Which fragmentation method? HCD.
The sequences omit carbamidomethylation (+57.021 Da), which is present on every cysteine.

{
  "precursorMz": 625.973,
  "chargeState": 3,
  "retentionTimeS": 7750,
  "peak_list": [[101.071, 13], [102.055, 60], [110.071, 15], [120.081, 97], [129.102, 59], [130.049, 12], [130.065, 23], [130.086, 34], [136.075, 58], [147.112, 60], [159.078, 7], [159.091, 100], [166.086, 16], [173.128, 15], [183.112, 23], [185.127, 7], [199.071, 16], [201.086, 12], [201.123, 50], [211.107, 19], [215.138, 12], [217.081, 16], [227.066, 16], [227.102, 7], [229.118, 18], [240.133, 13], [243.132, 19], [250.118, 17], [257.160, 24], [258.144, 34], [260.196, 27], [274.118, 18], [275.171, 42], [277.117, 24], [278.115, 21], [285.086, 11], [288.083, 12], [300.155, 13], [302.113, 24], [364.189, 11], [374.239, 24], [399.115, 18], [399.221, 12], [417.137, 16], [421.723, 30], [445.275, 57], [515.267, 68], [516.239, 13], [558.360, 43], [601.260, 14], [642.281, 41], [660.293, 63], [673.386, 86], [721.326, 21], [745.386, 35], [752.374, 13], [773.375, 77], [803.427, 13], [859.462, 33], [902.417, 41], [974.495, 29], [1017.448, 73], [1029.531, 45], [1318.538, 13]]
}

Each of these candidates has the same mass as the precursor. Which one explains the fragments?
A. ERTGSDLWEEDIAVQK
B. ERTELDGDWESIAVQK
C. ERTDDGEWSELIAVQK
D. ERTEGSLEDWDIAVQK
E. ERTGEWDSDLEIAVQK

D

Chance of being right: 0.99
Ion assignments: 101.071 imm. Q | 102.055 a_1+ | 129.102 y_1-H2O+ | 130.086 y_1-NH3+ | 147.112 y_1+ | 159.091 imm. W | 173.128 internal SL-CO | 183.112 internal SL-H2O | 185.127 internal IA | 201.123 internal SL | 215.138 internal LE-CO | 229.118 internal DI | 243.132 internal LE | 257.160 y_2-H2O+ | 258.144 y_2-NH3+ | 274.118 internal DW-CO | 275.171 y_2+ | 300.155 internal DIA | 302.113 internal DW | 374.239 y_3+ | 399.221 internal DIAV | 417.137 internal DWD | 421.723 y_7-NH3++ | 445.275 y_4+ | 516.239 b_4+ | 558.360 y_5+ | 642.281 b_6-H2O+ | 660.293 b_6+ | 673.386 y_6+ | 745.386 a_7+ | 773.375 b_7+ | 859.462 y_7+ | 902.417 b_8+ | 974.495 y_8+ | 1017.448 b_9+ | 1318.538 b_11+